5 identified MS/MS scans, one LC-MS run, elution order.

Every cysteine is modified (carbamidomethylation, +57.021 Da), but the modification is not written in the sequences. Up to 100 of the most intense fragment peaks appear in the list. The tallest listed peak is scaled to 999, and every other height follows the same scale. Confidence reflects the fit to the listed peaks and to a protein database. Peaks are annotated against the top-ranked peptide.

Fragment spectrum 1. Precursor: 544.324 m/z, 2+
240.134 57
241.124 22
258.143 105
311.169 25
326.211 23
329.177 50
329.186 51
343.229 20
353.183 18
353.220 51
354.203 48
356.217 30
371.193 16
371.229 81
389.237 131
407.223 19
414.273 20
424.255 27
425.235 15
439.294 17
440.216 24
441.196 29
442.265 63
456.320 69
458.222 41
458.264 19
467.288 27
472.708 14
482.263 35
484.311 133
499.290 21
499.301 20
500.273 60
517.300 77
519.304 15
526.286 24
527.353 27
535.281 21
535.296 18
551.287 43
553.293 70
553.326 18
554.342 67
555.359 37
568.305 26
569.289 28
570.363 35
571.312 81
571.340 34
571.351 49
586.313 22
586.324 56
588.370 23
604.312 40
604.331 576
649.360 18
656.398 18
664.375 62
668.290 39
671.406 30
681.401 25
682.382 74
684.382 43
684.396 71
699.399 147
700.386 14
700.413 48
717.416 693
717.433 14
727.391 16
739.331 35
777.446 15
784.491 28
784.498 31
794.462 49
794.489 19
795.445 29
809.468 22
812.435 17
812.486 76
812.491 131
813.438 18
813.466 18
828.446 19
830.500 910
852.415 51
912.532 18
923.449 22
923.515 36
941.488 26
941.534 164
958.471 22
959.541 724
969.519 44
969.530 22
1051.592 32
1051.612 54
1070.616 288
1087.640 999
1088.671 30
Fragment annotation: 389.237 -> y3, 517.300 -> y4, 604.331 -> y5, 717.416 -> y6, 830.500 -> y7, 959.541 -> y8, 258.143 -> b2, 371.229 -> b3, 484.311 -> b4, 571.340 -> b5, 699.399 -> b6, 812.486 -> b7, 941.534 -> b8, 499.290 -> y4-H2O, 500.273 -> y4-NH3, 586.324 -> y5-H2O, 700.386 -> y6-NH3, 813.466 -> y7-NH3, 240.134 -> b2-H2O, 353.220 -> b3-H2O, 354.203 -> b3-NH3, 467.288 -> b4-NH3, 553.326 -> b5-H2O, 681.401 -> b6-H2O, 682.382 -> b6-NH3, 794.489 -> b7-H2O, 795.445 -> b7-NH3, 923.515 -> b8-H2O, 343.229 -> a3, 456.320 -> a4, 671.406 -> a6, 784.491 -> a7, 1087.640 -> precursor, 353.183 -> internal QLE-H2O, 356.217 -> internal EII, 371.193 -> internal QLE, 442.265 -> internal IISQ, 458.222 -> internal SQLE
What it could be:
#1 KEIISQLEK, 0.99
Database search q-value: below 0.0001
Protein match: Small ribosomal subunit protein bS1 (D1631_12990, A0A3M7L991)
Residues: 214-222
Taxon: Chryseobacterium nematophagum
Order not fixed by the main ion series: none

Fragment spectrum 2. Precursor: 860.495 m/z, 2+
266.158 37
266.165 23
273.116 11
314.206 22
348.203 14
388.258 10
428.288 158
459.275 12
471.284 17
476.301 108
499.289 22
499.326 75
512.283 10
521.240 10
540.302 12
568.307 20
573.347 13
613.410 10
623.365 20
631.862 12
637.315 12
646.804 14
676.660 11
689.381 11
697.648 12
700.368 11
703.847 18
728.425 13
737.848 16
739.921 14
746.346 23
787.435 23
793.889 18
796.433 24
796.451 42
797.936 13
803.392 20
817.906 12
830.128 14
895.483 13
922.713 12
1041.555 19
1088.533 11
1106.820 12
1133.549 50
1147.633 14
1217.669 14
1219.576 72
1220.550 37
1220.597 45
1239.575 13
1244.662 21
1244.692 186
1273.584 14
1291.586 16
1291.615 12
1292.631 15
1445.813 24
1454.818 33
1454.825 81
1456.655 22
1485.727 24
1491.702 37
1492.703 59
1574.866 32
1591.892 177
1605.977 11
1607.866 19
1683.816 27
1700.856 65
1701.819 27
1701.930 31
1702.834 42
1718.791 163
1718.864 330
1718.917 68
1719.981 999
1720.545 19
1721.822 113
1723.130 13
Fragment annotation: 388.258 -> y3, 689.381 -> y6, 1147.633 -> y10, 1244.692 -> y11, 1454.825 -> y13, 1591.892 -> y14, 796.451 -> y14²⁺, 266.158 -> b2, 476.301 -> b4, 573.347 -> b5, 1445.813 -> b13, 787.435 -> b14²⁺, 1574.866 -> y14-NH3, 459.275 -> b4-NH3, 1244.662 -> b11-NH3, 1719.981 -> precursor, 348.203 -> internal HPL
What it could be:
#1 KHPLPPFTLETALQK, 0.99
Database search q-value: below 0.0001
Order not fixed by the main ion series: P3-L4, P6-L9, E10-A12

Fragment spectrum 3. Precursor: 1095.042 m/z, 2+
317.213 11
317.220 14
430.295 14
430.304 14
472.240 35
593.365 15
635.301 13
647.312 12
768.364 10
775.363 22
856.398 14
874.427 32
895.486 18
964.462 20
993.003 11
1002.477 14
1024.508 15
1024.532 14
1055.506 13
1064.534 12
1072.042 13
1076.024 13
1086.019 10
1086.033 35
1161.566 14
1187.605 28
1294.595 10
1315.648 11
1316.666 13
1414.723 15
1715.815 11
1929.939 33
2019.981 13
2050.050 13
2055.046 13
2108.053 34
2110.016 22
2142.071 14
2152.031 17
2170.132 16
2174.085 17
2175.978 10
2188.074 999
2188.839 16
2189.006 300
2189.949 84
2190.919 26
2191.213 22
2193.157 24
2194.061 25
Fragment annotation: 317.220 -> y3, 430.304 -> y4, 593.365 -> y5, 895.486 -> y8, 1024.532 -> y9, 1187.605 -> y10, 1315.648 -> y11, 1414.723 -> y12, 647.312 -> b6, 775.363 -> b7, 874.427 -> b8, 1002.477 -> b9, 1294.595 -> b11, 1086.033 -> precursor-H2O²⁺
What it could be:
#1 LGVDFDQVQYESNTYILGK, 0.90
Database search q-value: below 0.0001
Protein match: Arginine--tRNA ligase (argS, A0A3M7TKI0)
Residues: 264-282
Taxon: Chryseobacterium nematophagum
Order not fixed by the main ion series: L1-D6, S12-T14, L17-K19

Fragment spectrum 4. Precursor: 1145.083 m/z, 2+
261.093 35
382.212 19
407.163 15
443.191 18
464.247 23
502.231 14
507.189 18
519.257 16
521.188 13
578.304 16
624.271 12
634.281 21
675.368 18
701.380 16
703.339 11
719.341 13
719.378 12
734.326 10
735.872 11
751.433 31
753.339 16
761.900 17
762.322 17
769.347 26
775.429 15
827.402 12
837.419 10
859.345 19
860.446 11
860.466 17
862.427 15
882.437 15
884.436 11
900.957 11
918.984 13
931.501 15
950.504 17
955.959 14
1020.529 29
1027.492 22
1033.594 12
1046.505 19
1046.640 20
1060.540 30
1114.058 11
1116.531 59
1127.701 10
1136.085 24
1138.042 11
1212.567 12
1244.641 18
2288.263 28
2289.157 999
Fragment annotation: 860.466 -> y8, 931.501 -> y9, 1060.540 -> y10, 1244.641 -> y12, 769.347 -> b6, 882.437 -> b7, 1116.531 -> b9, 578.304 -> y11-H2O²⁺, 1027.492 -> b8-H2O, 1136.085 -> precursor-H2O²⁺, 2289.157 -> precursor
What it could be:
#1 YSLQNYLYAIEASNIAGKDR, 0.90
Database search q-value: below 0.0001
Order not fixed by the main ion series: Y1-Y6, S13-R20

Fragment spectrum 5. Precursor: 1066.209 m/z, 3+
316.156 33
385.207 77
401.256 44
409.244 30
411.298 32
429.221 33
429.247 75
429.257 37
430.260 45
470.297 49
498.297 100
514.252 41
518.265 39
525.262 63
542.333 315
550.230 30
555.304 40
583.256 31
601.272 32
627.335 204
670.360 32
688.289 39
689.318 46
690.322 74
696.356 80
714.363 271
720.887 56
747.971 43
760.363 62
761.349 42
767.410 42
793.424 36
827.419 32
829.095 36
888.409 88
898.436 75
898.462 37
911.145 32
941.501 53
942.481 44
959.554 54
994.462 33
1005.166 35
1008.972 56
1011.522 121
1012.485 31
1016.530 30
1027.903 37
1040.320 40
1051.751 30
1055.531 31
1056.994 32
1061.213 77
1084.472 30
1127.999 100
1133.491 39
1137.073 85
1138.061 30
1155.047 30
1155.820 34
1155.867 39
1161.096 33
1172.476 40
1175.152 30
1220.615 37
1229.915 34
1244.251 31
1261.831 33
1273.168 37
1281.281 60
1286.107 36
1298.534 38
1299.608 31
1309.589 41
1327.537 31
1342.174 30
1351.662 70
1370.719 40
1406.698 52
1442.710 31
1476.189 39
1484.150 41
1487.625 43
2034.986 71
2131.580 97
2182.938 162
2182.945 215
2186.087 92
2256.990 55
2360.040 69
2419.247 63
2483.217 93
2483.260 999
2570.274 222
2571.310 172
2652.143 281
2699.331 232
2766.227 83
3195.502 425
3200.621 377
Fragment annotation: 401.256 -> y7²⁺, 959.554 -> y9, 720.887 -> y14²⁺, 2186.087 -> y21, 1137.073 -> y22²⁺, 2483.260 -> y24, 2570.274 -> y25, 2699.331 -> y26, 1406.698 -> y27²⁺, 385.207 -> b4, 498.297 -> b5, 627.335 -> b6, 714.363 -> b7, 1011.522 -> b10, 2419.247 -> y24-CH4SO, 696.356 -> b7-H2O, 793.424 -> b8-H2O, 470.297 -> a5
What it could be:
#1 LAEALESPISDVDGM(ox)VIAAHSDTGMLPLLSK, 0.90
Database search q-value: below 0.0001
Protein match: Malate dehydrogenase (D1631_07460, A0A3M7LBH1)
Residues: 156-186
Taxon: Chryseobacterium nematophagum
Order not fixed by the main ion series: L1-A4, P8-I9, D11-I17, A18-D22, T23-G24, M25-K31

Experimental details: The sample analysed here came from Chryseobacterium nematophagum. Sample details: material: culture supernatant (secreted proteins); time: overnight culture; extract: TCA precipitation. Digestion enzyme: trypsin. For these measurements the instrument was timsTOF HT.